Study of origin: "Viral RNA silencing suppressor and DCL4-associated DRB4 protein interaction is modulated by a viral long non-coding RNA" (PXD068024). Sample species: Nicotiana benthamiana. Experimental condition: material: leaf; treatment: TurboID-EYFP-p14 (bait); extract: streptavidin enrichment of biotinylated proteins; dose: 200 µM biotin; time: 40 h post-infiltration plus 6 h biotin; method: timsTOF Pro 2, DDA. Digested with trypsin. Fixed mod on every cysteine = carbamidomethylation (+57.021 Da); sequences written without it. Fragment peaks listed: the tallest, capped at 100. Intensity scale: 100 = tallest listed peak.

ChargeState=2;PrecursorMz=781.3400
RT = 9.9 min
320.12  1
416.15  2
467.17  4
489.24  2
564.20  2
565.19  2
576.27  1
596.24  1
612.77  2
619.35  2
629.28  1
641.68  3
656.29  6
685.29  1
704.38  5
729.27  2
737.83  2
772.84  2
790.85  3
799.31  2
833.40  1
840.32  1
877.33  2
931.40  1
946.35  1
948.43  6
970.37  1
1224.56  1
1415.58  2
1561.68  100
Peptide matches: {"SYSEFDESAGRGEK": "secure, 99%"}
Intensity explained: 84%; Measured neutral mass: 1560.665 Da
Labelled peaks:
ion	m/z
y7	704.38
y8	833.40
y9	948.43
y11	1224.56
y11^2	612.77
y12^2	656.29
y13^2	737.83
b4	467.17
b6	729.27
b13	1415.58
y9-NH3	931.40
b3-H2O	320.12
b5-H2O	596.24
b7-H2O	840.32
p-NH3^2	772.84
p	1561.68